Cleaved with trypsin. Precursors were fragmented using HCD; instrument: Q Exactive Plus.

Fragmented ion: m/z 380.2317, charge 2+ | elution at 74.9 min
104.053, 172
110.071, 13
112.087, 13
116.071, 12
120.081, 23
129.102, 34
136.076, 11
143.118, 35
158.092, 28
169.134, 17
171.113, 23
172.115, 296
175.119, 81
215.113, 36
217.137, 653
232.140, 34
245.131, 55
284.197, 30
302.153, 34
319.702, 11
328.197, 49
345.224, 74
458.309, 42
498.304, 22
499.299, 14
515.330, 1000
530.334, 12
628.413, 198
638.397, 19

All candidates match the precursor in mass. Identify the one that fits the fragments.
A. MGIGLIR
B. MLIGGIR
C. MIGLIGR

The answer is C, MIGLIGR.

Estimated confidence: secure
Peak identities:
  175.119 y1
  232.140 y2
  345.224 y3
  458.309 y4
  515.330 y5
  628.413 y6
  245.131 b2
  302.153 b3
  158.092 y1-17
  215.113 y2-17
  328.197 y3-17
  498.304 y5-17
  217.137 a2
  143.118 int(IG-28)
  171.113 int(IG)
  284.197 int(IGL)
  104.053 imm(M)
  112.087 imm(R-17)